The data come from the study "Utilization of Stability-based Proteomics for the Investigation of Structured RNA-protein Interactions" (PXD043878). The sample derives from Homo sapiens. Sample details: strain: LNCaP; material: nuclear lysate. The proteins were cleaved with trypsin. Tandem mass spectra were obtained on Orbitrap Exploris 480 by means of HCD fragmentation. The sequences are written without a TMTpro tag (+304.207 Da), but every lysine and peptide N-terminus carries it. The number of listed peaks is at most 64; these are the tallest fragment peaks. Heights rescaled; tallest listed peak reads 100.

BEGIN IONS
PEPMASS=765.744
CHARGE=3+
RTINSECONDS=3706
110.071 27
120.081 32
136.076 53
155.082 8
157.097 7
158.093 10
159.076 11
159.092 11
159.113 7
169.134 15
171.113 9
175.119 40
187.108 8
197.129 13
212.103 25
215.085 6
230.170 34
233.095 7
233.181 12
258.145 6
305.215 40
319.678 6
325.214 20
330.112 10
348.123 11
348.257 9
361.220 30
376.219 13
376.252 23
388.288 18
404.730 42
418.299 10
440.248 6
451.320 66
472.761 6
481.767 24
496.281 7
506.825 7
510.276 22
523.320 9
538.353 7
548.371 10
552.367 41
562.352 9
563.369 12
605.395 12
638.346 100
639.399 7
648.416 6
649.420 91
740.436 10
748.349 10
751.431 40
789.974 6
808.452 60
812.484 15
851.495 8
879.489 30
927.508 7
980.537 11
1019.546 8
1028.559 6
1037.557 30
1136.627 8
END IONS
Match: AFDLGATGVMTDYPTK - high
Modified residues: only the fixed ones | Formula: C91[13C]14H165N19[15N]4O31S | Intensity explained: 61% | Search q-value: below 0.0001 | Measured neutral mass: 2294.210 Da | Residues whose order the peaks leave open: none
Peak labels: 120.081 -> immonium F, 136.076 -> immonium Y, 157.097 -> int GV, 159.076 -> int TG, 171.113 -> int LG, 215.085 -> int MT-H2O, 233.095 -> int MT, 258.145 -> int TGV, 305.215 -> cleaved tag, 325.214 -> y3^2+, 330.112 -> int MTD-H2O, 348.123 -> int MTD, 348.257 -> a1, 376.252 -> b1, 451.320 -> y1, 523.320 -> b2, 552.367 -> y2, 638.346 -> b3, 649.420 -> y3, 751.431 -> b4, 808.452 -> b5, 812.484 -> y4, 851.495 -> a6, 879.489 -> b6, 927.508 -> y5, 980.537 -> b7, 1019.546 -> b8-H2O, 1028.559 -> y6, 1037.557 -> b8, 1136.627 -> b9